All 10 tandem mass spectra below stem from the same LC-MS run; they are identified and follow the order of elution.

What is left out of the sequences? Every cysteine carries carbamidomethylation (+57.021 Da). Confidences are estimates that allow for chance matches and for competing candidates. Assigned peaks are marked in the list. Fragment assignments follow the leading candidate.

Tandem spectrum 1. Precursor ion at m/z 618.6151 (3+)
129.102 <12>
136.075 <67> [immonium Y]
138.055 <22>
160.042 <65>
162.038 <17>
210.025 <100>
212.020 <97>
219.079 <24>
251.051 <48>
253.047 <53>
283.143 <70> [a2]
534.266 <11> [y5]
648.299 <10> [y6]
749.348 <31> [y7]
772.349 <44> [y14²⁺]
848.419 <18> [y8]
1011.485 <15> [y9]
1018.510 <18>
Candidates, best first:
#1 FYSDSDKYVTNGSTNR, fairly high
PTMs: none
Chemical formula: C79H116N22O30
Matched intensity: 37%
From protein: Uncharacterized protein (PP_2292, Q88KJ8)
Organism: Pseudomonas putida
Neutral mass: 1852.823 Da

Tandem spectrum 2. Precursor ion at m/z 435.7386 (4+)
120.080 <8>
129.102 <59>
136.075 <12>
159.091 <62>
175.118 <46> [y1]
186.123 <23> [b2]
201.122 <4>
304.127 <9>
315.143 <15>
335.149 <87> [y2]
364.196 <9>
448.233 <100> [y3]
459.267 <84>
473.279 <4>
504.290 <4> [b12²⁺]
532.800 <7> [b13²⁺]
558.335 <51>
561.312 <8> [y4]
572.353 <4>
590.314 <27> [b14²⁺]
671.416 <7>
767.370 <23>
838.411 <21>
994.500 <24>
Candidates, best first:
#1 GKGVAPVRGGGAGDLLCR, fairly high
PTMs: only the fixed ones
Chemical formula: C72H126N26O22S
Matched intensity: 43%
From protein: Chaperone protein DnaJ (dnaJ, Q88DU3)
Organism: Pseudomonas putida
Neutral mass: 1738.925 Da

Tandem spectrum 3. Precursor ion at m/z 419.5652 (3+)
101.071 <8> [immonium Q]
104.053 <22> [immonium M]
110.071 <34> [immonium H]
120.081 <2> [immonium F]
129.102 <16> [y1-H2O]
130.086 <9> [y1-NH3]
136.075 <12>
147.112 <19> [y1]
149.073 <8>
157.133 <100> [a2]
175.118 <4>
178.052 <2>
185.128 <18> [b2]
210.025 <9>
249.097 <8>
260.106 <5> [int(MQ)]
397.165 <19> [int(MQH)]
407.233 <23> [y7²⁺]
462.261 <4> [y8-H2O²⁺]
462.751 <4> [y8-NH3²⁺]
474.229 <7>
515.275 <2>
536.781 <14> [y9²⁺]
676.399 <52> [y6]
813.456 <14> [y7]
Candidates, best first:
#1 ALMQHPAFTLK, fairly high
PTMs: none
Chemical formula: C58H93N15O14S
Matched intensity: 88%
From protein: Aminopeptidase N (pepN, Q88LB8)
Organism: Pseudomonas putida
Neutral mass: 1255.674 Da

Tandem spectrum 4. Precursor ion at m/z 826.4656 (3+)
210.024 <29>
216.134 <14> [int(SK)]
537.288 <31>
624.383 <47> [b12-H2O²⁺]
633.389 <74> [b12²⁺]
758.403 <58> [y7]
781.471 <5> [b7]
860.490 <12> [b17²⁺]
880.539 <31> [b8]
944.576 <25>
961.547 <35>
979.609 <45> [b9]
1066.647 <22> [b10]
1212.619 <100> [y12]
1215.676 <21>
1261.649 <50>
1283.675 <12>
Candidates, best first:
#1 LLRPAMVVVSKAPSAAQPSINEKA, fairly high
PTMs: none
Chemical formula: C109H189N31O32S
Matched intensity: 67%
From protein: Protein GrpE (grpE, Q88DU1)
Organism: Pseudomonas putida
Neutral mass: 2476.375 Da

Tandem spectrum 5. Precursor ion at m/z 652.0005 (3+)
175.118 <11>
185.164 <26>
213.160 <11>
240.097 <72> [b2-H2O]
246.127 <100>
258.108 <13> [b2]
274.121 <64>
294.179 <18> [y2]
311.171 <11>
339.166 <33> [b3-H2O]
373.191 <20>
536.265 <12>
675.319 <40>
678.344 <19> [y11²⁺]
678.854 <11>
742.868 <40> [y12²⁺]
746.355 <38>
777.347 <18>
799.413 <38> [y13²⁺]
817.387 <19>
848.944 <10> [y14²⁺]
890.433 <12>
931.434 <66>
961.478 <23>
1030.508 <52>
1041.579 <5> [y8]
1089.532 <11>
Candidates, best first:
#1 EQVLENAETYKQQVFK, fairly high
PTMs: none
Chemical formula: C87H136N22O29
Matched intensity: 31%
From protein: Tyrosine--tRNA ligase (tyrS, Q88QQ2)
Organism: Pseudomonas putida
Neutral mass: 1952.980 Da

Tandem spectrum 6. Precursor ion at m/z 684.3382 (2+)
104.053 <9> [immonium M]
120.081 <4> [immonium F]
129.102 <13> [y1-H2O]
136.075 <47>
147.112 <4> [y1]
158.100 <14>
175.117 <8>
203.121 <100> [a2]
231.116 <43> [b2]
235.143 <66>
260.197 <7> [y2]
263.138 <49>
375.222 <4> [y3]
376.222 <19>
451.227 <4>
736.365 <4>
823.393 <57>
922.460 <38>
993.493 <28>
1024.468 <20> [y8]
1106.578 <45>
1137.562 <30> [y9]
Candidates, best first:
#1 MVLDQCFVDLK, high
PTMs: only the fixed ones
Chemical formula: C60H98N14O18S2
Matched intensity: 38%
From protein: Flagellar motor switch protein FliM (fliM, Q88EU5)
Organism: Pseudomonas putida
Neutral mass: 1366.662 Da
Apparently also in the isolation window: YVLAVSAVDFER [z=2] - y1 175.117, b2 263.138, b3 376.222, y3 451.227, y6 736.365, y7 823.393, y8 922.460, y9 993.493, y10 1106.578

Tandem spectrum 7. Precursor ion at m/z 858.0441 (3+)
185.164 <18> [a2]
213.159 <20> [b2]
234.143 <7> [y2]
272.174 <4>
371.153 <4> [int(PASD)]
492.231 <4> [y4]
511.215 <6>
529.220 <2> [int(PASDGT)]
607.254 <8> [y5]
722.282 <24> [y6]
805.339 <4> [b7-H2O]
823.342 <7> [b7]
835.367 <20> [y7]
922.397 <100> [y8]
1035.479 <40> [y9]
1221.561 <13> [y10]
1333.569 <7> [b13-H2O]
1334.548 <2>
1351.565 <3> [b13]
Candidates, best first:
#1 IVMSCMTPASDGTWISIDDEESK, fairly high
PTMs: only the fixed ones
Chemical formula: C107H170N26O41S3
Matched intensity: 96%
From protein: NADH-quinone oxidoreductase subunit G (nuoG, Q88FH2)
Organism: Pseudomonas putida
Neutral mass: 2571.110 Da

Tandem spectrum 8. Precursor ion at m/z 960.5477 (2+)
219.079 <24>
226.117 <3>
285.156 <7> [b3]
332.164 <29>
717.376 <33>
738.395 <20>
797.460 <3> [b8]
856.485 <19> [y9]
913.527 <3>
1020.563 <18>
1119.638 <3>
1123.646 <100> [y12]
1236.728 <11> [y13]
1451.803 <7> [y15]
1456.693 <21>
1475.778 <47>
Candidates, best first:
#1 GLNLASQLPGLPALAAASQK, fairly high
PTMs: none
Chemical formula: C85H146N24O26
Matched intensity: 42%
From protein: Acyl-homoserine lactone acylase QuiP (quiP, Q88NU6)
Organism: Pseudomonas putida
Neutral mass: 1919.081 Da

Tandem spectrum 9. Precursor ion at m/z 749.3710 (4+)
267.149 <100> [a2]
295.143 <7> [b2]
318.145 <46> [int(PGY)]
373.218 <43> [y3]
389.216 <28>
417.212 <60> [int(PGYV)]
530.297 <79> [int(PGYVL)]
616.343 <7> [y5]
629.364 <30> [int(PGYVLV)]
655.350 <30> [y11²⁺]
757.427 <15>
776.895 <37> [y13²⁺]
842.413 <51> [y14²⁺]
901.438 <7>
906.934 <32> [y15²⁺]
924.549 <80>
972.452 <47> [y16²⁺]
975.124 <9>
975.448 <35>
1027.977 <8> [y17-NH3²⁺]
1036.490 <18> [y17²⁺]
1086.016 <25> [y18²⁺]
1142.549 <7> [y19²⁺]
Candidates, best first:
#1 FFPGYVLVQMEMNEGTWHLVKDTPR, fairly high
PTMs: none
Chemical formula: C138H204N34O37S2
Matched intensity: 78%
From protein: Transcription termination/antitermination protein NusG (nusG, Q88QP6)
Organism: Pseudomonas putida
Neutral mass: 2993.455 Da

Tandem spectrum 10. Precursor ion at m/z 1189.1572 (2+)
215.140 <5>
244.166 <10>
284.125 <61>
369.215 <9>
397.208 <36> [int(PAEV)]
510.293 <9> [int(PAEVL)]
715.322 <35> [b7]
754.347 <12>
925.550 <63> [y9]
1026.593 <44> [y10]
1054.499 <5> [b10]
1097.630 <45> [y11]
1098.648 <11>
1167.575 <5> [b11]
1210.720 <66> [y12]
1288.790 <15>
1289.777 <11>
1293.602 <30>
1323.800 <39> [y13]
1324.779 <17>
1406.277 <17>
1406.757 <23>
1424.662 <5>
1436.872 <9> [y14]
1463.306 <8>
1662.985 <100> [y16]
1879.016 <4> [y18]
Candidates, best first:
#1 ALGQETDPELLLATPAEVLAVAR, fairly high
PTMs: none
Chemical formula: C105H177N27O35
Matched intensity: 66%
From protein: Glutamyl-Q tRNA(Asp) synthetase (gluQ, Q88DX4)
Organism: Pseudomonas putida
Neutral mass: 2376.300 Da

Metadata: Species of origin: Pseudomonas putida KT2440. The study asks how loss of the tRNA pseudouridine synthases TruA or RluA changes the proteome of Pseudomonas putida, in relation to an elevated mutation frequency. Wild-type, truA deletion and rluA deletion strains were grown in three independent cultures each to mid-log phase and compared by label-free whole-cell proteomics. The sample: strain: PaW85 (KT2440 isogenic); material: whole cells; genotype: rluA deletion; medium: M9 glucose + casamino acids; time: mid-log phase. Digestion: trypsin. Tandem mass spectra were obtained on LTQ Orbitrap XL.